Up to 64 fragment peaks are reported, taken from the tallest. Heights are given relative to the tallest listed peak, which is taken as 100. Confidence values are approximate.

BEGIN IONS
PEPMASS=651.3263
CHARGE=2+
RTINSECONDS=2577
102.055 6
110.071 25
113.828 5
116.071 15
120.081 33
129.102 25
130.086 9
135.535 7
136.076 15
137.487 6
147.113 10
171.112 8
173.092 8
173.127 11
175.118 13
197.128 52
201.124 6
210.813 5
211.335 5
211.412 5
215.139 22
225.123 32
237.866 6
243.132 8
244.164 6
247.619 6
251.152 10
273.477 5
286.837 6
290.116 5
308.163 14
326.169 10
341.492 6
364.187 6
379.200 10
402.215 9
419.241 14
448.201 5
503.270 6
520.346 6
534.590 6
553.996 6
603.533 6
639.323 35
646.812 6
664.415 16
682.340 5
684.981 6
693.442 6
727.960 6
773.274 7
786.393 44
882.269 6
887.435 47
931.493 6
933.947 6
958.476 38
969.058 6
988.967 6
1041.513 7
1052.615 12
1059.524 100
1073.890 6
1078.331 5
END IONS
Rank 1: [Acetyl]-TVTATFGYPFR, fairly high
Modified residues: acetylation on the N-terminus
Theoretical neutral mass: 1300.6452 Da
Protein's organism: Homo sapiens
Precursor neutral mass: 1300.638 Da
Stretches of unproven order: T1-V2, G7-Y8, P9-F10
Ions assigned: 175.118 -> y1 | 419.241 -> y3 | 639.323 -> y5 | 786.393 -> y6 | 887.435 -> y7 | 958.476 -> y8 | 1059.524 -> y9 | 243.132 -> b2 | 402.215 -> y3-17 | 1041.513 -> y9-18 | 225.123 -> b2-18 | 326.169 -> b3-18 | 116.071 -> a1 | 215.139 -> a2 | 173.092 -> internal-TA | 173.127 -> internal-VT-28 | 201.124 -> internal-VT | 120.081 -> Imm-F | 136.076 -> Imm-Y

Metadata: Species sampled: Homo sapiens. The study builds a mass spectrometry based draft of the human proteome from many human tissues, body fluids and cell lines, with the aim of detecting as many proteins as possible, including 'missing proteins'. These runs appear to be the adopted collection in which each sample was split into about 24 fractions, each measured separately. Protease for the digest: trypsin. Acquired with HCD fragmentation.